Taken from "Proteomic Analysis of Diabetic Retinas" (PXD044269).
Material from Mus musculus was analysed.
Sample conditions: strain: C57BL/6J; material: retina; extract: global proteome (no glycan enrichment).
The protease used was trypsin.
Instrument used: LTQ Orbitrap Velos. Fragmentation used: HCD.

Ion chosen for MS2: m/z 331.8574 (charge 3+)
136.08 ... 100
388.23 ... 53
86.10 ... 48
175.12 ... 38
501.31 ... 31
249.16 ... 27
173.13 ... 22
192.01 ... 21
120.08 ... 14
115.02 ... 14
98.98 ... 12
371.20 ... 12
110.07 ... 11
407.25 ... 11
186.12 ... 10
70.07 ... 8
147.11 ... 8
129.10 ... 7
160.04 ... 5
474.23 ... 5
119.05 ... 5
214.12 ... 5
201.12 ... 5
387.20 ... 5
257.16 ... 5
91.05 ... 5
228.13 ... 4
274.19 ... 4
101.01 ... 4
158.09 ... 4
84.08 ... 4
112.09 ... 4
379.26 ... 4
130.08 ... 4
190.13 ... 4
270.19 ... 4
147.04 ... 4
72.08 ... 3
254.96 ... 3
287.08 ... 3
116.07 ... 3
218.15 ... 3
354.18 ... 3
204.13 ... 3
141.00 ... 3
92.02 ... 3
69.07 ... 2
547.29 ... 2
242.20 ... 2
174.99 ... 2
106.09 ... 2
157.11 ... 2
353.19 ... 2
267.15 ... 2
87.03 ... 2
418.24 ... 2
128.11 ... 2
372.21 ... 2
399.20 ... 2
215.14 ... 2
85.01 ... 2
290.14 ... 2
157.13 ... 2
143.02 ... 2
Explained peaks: 175.12 y1, 290.14 y2, 387.20 y3, 474.23 y4, 270.19 b2, 407.25 b3, 204.13 b3^2, 158.09 y1-NH3, 354.18 y6-NH3^2, 242.20 a2, 379.26 a3, 70.07 imm P, 86.10 imm L/I, 110.07 imm H, 112.09 imm R-NH3
Interpretation: RLHISPDR, probability 0.98
Mods: none
Formula: C42H72N16O12
Precursor error: -1.2 ppm
Backbone bonds with an ion: 6 of 7
Protein: Macrophage migration inhibitory factor (Mif, P34884)
Location: 87-94
Species: Mus musculus
Neutral mass: 992.550 Da
Specificity: one end was not made by the enzyme
Order not shown by the fragments: R1-L2